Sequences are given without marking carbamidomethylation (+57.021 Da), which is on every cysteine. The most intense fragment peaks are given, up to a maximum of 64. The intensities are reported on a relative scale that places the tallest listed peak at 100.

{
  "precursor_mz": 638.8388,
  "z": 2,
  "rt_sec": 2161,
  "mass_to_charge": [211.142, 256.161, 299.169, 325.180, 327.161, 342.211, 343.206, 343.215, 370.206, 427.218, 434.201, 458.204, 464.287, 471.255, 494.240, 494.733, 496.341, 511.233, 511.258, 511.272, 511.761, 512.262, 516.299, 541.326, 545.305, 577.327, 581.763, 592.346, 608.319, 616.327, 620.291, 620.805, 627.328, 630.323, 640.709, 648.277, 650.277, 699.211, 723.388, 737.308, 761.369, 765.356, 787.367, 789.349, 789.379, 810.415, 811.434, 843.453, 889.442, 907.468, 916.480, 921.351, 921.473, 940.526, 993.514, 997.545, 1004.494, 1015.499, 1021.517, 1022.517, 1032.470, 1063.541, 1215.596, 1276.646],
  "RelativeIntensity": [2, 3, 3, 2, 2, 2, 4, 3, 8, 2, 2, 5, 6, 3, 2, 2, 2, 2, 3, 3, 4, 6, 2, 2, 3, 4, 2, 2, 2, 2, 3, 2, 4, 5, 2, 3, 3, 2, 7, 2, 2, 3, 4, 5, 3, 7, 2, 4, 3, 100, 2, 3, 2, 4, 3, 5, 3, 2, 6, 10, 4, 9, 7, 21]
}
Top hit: AALNPSMQGFIK - 99%
Modified residues: none | Formula: C57H93N15O16S | Intensity explained: 46% | Precursor neutral mass: 1275.663 Da | Cleavage: one end was not made by the enzyme | Residues the ladder does not order: A1-L3, G9-K12
Peak labels: 256.161 -> b3+, 299.169 -> internal ALN, 342.211 -> a4+, 370.206 -> b4+, 464.287 -> y4+, 511.258 -> y9++, 592.346 -> y5+, 630.323 -> parent-NH3++, 648.277 -> internal PSMQGF, 723.388 -> y6+, 810.415 -> y7+, 907.468 -> y8+, 1004.494 -> y9-NH3+, 1021.517 -> y9+

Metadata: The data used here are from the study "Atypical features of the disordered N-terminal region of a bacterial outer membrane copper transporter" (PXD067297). The sample is from Caulobacter vibrioides NA1000. Sample details: strain: NA1000; medium: PYE. The proteins had been digested by trypsin. Instrument of acquisition: timsTOF Pro.